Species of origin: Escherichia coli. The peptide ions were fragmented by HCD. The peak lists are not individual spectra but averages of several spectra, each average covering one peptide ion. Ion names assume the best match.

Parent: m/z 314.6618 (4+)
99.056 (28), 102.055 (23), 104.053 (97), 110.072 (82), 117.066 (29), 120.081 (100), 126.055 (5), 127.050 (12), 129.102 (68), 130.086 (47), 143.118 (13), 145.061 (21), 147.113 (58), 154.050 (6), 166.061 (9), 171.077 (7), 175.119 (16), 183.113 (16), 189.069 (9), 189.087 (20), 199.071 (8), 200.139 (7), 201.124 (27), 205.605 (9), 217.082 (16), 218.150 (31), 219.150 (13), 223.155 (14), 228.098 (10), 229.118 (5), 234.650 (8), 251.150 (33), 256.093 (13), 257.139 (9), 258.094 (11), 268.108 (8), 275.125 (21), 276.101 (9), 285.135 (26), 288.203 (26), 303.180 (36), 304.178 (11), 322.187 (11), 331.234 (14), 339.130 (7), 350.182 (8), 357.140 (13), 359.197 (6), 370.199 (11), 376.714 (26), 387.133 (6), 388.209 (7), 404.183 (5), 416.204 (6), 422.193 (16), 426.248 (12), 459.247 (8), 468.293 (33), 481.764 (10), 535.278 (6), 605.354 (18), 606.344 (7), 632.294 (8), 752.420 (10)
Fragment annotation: 147.113 [y1+ +K] | 218.150 [y2+ +A] | 331.234 [y3+ +L] | 468.293 [y4+ +H] | 234.650 [y4++] | 605.354 [y5+ +H] | 303.180 [y5++] | 752.420 [y6+ +F] | 376.714 [y6++] | 426.248 [y7++ +V] | 189.069 [b2+ +MG] | 276.101 [b3+ +S] | 129.102 [y1-H2O+] | 130.086 [y1-NH3+] | 200.139 [y2-H2O+] | 201.124 [y2-NH3+] | 481.764 [y8-H2O++] | 258.094 [b3-H2O+] | 387.133 [b4-H2O+] | 117.066 [internal-GS-CO] | 127.050 [internal-GS-H2O] | 145.061 [internal-GS] | 189.087 [internal-SE-CO] | 199.071 [internal-SE-H2O] | 217.082 [internal-SE] | 223.155 [internal-HL-CO] | 229.118 [internal-EV] | 251.150 [internal-HL] | 257.139 [internal-FH-CO] | 275.125 [internal-HH] | 285.135 [internal-FH] | 322.187 [internal-HLA] | 388.209 [internal-HHL] | 422.193 [internal-FHH] | 459.247 [internal-HHLA] | 535.278 [internal-FHHL] | 102.055 [immonium E] | 104.053 [immonium M] | 110.072 [immonium H] | 120.081 [immonium F]
Sequence: MGSEVFHHLAK
ID confidence: high, 99%
Formula: C56H86N16O15S; Intensity explained: 79%; Bonds covered: 9 of 10; Protein: Enolase (eno, P0A6P9); Protein positions: 185-195; Taxon: Escherichia coli